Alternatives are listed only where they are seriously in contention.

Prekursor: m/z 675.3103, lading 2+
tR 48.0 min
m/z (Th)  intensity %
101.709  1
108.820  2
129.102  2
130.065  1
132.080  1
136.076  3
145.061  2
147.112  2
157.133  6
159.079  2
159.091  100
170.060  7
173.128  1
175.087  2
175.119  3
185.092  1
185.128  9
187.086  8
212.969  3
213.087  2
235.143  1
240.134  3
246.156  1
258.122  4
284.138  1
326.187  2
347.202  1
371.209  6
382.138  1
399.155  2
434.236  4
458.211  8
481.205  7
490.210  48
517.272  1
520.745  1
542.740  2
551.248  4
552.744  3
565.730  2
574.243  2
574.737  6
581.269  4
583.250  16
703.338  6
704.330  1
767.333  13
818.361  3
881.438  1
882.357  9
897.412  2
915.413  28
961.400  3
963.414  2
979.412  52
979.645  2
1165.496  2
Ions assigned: 175.119 is y1; 246.156 is y2; 347.202 is y3; 434.236 is y4; 581.269 is y5; 767.333 is y7; 882.357 is y8; 979.412 is y9; 490.210 is y9^2; 1165.496 is y10; 583.250 is y10^2; 185.128 is b2; 371.209 is b3; 517.272 is y5-64; 703.338 is y7-64; 818.361 is y8-64; 915.413 is y9-64; 961.400 is y9-18; 458.211 is y9-64^2; 481.205 is y9-18^2; 551.248 is y10-64^2; 574.243 is y10-18^2; 574.737 is y10-17^2; 157.133 is a2; 185.092 is PD-28 internal; 213.087 is PD internal; 258.122 is AW internal; 284.138 is WP internal; 159.091 is W immonium
Proposed peptide: LAWPDGEM[Oxidation]STAR [firm, 99%]
Mods: oxidation on M8 | Calculated mass: 1348.6082 Da | Error: -1.6 ppm | Cleavages seen: 9 of 11 | Order taken from the database: L1-A2, G6-E7

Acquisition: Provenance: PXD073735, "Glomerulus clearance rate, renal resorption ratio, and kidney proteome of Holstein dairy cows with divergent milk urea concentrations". The sample was prepared from Bos taurus. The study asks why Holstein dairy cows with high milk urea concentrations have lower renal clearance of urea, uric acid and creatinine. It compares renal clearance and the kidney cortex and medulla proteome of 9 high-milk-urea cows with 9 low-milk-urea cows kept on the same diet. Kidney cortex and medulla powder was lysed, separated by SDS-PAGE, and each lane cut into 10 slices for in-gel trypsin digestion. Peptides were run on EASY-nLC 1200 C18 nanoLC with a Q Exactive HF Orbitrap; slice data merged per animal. The sample: strain: German Holstein; material: kidney cortex and medulla; medium: total mixed ration, 15% crude protein. enzyme=trypsin. The spectra were recorded on Q Exactive HF.